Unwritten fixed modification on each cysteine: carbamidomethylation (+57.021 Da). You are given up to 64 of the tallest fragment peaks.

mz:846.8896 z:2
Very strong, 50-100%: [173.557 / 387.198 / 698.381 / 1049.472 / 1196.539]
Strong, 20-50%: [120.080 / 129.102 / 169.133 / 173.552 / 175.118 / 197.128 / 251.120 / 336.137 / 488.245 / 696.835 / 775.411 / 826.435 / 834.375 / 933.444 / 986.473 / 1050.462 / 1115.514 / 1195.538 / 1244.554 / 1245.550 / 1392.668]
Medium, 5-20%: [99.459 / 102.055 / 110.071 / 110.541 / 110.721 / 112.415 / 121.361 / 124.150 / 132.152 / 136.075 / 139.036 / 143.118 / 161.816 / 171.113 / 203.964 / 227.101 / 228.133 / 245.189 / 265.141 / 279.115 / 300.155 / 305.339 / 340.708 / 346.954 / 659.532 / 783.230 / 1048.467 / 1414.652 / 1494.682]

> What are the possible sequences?
MFGLEECQPLTPDR
Confidence: 0.99

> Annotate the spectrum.
| m/z | ion |
|---|---|
| 102.055 | imm E |
| 120.080 | imm F |
| 175.118 | y1 |
| 251.120 | a2 |
| 279.115 | b2 |
| 300.155 | internal GLE |
| 336.137 | b3 |
| 387.198 | y3 |
| 488.245 | y4 |
| 698.381 | y6 |
| 826.435 | y7 |
| 986.473 | y8 |
| 1115.514 | y9 |
| 1244.554 | y10 |
| 1245.550 | y10 iso1 |
| 1414.652 | y12 |

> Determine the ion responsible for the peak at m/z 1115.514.
Peak at m/z 1115.514, assigned y9: the last 9 residues (ECQPLTPDR), charge 1+.